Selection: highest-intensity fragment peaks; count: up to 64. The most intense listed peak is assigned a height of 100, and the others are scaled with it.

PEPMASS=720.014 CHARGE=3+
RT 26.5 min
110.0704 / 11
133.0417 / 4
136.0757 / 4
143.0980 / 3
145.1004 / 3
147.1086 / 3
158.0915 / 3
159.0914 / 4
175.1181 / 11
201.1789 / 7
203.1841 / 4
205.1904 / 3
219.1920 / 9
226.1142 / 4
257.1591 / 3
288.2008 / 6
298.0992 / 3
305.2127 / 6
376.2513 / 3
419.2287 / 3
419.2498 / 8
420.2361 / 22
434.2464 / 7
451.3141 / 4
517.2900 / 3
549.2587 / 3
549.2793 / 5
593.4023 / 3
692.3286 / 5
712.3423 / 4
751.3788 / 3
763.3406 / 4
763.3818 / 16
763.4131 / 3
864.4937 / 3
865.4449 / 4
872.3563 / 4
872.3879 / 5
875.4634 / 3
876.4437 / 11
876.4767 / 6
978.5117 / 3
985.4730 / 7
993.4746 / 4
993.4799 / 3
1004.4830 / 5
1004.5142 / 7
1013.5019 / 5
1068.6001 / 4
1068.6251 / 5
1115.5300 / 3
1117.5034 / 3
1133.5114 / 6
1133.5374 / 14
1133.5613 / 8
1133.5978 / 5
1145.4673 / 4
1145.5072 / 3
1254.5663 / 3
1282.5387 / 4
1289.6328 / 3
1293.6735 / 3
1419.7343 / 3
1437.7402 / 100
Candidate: [iTRAQ8plex]-DEYC[Carbamidomethyl]LC[Carbamidomethyl]HLATGDMLR
How sure: 90%
Could also be: none
PTMs: an iTRAQ 8-plex tag on the N-terminus, carbamidomethylation on C4 and carbamidomethylation on C6 | Elemental formula: C83[13C]7H144N25[15N]O29S3 | Monoisotopic mass: 2156.9960 Da | Intensity explained: 32% | Backbone bonds with an ion: 12 of 14 | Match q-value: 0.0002
Peaks accounted for:
mz,ion
175.1181,y1
288.2008,y2
419.2498,y3
692.3286,y6
763.3818,y7
876.4767,y8
1013.5019,y9
420.2361,b1
549.2793,b2
712.3423,b3
872.3879,b4
985.4730,b5
1145.5072,b6
1282.5387,b7
158.0915,y1-NH3
110.0704,imm(H)
133.0417,imm(C(cam))
136.0757,imm(Y)
305.2127,tag ion

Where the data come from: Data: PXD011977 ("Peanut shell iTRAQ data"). The sample was taken from Arachis hypogaea. Sample conditions: run type: fraction series; material: shell; extract: high-pH reversed-phase peptide fraction; itraq channels: mixed treatment conditions. The enzyme used for digestion was trypsin. The instrument used was TripleTOF 5600.